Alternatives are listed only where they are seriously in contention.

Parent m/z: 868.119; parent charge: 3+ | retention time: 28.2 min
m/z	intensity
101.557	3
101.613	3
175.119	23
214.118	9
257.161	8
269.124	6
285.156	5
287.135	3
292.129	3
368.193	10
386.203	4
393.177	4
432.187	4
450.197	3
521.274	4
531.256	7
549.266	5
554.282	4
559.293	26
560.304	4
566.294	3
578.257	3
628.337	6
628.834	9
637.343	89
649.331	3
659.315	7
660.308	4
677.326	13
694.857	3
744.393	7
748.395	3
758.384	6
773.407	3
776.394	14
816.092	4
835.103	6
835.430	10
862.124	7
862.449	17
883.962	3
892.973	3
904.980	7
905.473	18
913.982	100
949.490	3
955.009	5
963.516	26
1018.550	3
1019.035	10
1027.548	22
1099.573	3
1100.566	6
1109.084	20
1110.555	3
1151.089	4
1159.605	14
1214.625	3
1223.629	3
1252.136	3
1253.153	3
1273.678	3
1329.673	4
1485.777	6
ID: unassigned
Measured neutral mass: 2601.335 Da

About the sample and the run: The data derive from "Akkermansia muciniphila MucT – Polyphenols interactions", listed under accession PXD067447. The sample derives from Akkermansia muciniphila ATCC BAA-835. Experimental condition: strain: MucT (ATCC BAA-835); material: cells; medium: basal medium; treatment: vehicle control; time: 12 h. Digestion of the proteins employed trypsin. Spectra were acquired by HCD fragmentation; the instrument was Orbitrap Exploris 480.